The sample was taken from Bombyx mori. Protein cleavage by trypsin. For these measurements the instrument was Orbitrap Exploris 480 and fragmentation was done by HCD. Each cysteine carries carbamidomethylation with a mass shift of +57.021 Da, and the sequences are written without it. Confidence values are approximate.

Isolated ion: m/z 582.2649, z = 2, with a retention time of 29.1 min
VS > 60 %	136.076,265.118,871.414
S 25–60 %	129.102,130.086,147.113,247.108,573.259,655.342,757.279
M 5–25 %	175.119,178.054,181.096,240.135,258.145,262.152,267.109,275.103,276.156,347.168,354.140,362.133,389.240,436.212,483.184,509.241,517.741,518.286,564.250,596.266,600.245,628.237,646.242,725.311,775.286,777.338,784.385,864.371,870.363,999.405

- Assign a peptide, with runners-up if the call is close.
  EYSEHELEK
Estimated probability: 99%

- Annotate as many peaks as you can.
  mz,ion
147.113,y1 +K
276.156,y2 +E
389.240,y3 +L
518.286,y4 +E
655.342,y5 +H
784.385,y6 +E
871.414,y7 +S
436.212,y7^2
517.741,y8^2 +Y
646.242,b5
775.286,b6 +E
129.102,y1-H2O
130.086,y1-NH3
258.145,y2-H2O
275.103,b2-H2O
362.133,b3-H2O
628.237,b5-H2O
757.279,b6-H2O
870.363,b7-H2O
999.405,b8-H2O
265.118,a2
573.259,precursor-H2O^2
267.109,internal EH
354.140,internal SEH
483.184,internal SEHE
136.076,imm(Y)

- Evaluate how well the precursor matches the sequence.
  Referenced to the computed m/z of 582.2644, the error is +0.9 ppm.